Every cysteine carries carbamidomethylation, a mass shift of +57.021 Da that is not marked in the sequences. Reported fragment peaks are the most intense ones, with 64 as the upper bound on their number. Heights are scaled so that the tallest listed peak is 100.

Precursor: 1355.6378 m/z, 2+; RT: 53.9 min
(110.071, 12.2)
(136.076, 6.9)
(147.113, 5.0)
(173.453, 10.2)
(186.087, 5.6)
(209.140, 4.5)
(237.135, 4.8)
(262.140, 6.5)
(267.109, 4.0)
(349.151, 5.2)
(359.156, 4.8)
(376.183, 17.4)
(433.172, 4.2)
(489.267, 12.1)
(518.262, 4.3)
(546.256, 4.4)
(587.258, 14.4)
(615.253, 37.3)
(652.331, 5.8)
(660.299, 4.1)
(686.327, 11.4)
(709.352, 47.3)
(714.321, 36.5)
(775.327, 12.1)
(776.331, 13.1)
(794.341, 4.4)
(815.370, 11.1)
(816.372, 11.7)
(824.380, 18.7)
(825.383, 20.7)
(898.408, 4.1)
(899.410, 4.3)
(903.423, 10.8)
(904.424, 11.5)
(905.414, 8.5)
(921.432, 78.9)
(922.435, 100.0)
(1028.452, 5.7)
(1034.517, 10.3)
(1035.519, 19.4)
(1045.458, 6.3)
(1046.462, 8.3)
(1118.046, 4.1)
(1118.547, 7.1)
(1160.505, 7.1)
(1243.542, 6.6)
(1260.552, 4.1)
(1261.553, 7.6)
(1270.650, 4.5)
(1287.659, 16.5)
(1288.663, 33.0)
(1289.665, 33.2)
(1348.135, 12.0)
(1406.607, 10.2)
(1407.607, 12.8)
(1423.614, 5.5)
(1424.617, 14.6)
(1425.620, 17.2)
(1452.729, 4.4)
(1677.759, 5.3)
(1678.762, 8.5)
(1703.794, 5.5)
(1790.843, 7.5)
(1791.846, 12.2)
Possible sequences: {"ANYEHVTTENTYPGVLPN[+0.9840]GYLNDK": "confident, 99%"}
Chemical formula: C120H176N30O42
Intensity explained: 52%
Backbone bonds with an ion: 17 of 23
Taxon: Sulfurospirillum multivorans
Measured neutral mass: 2709.261 Da
Order not fixed by the main ion series: A1-N2, E4-H5, T8-E9, N10-T11, P13-V15
Fragment annotation: [(921.432, "y8"), (709.352, "y6"), (615.253, "b5"), (714.321, "b6"), (824.380, "y7"), (376.183, "y3"), (1287.659, "y12"), (587.258, "a5"), (110.071, "immonium H"), (489.267, "y4"), (816.372, "b7 isotope"), (904.424, "y8-H2O isotope"), (686.327, "a6"), (815.370, "b7"), (903.423, "y8-H2O"), (1034.517, "y9"), (136.076, "immonium Y"), (262.140, "y2"), (1045.458, "b9"), (652.331, "y5"), (186.087, "b2"), (1423.614, "b12"), (349.151, "b3"), (147.113, "y1"), (237.135, "int(HV)"), (359.156, "y3-NH3"), (209.140, "int(HV-CO)"), (546.256, "int(PN[+0.9840]GYL)"), (899.410, "b8-H2O isotope"), (433.172, "int(PN[+0.9840]GY)"), (898.408, "b8-H2O"), (1260.552, "b11"), (660.299, "int(PN[+0.9840]GYLN)"), (267.109, "int(EH)")]

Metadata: Species listed for the study: Sulfurospirillum multivorans and Sulfurospirillum cavolei NBRC 109482. Conditions of this sample: material: cells; extract: crude extract, short SDS gel cleanup. Digested with trypsin. Spectra were acquired by HCD fragmentation; the instrument was Orbitrap Fusion.